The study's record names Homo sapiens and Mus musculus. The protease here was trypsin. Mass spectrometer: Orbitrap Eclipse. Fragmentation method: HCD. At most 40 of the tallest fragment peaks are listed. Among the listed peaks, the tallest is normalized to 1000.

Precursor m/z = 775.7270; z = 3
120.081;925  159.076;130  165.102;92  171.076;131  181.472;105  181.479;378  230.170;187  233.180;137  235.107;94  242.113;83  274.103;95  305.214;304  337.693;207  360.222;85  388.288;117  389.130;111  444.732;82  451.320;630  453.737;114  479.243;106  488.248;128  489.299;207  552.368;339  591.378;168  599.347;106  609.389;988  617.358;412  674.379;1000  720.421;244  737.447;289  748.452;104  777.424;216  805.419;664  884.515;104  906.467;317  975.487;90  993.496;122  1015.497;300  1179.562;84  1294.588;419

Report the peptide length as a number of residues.
A total of 16 residues.

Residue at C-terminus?
Lysine [K].

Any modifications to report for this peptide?
Yes, specifically a TMTpro tag on the N-terminus and a TMTpro tag on K16.

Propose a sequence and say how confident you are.
* (+304.21)-PSQGMTSADDFFQGTK(+304.21)	99%

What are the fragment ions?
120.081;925 [immonium F]  159.076;130 [SA internal]  165.102;92 [unknown]  171.076;131 [unknown]  181.472;105 [unknown]  181.479;378 [unknown]  230.170;187 [unknown]  233.180;137 [unknown]  235.107;94 [unknown]  242.113;83 [unknown]  274.103;95 [SAD internal]  305.214;304 [cleaved tag]  337.693;207 [unknown]  360.222;85 [y4-H2O(2+)]  388.288;117 [unknown]  389.130;111 [SADD internal]  444.732;82 [unknown]  451.320;630 [y1]  453.737;114 [unknown]  479.243;106 [unknown]  488.248;128 [unknown]  489.299;207 [b2]  552.368;339 [y2]  591.378;168 [y3-H2O]  599.347;106 [b3-H2O]  609.389;988 [y3]  617.358;412 [b3]  674.379;1000 [b4]  720.421;244 [y4-NH3]  737.447;289 [y4]  748.452;104 [unknown]  777.424;216 [a5]  805.419;664 [b5]  884.515;104 [y5]  906.467;317 [b6]  975.487;90 [b7-H2O]  993.496;122 [b7]  1015.497;300 [unknown]  1179.562;84 [b9]  1294.588;419 [b10]

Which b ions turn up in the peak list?
b2, b3, b4, b5, b6, b7, b9 and b10.

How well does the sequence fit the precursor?
Since the calculated m/z is 775.7274, the error works out to -0.5 ppm.

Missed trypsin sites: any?
Missed sites: 0.

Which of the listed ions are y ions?
y1, y2, y3, y4 and y5.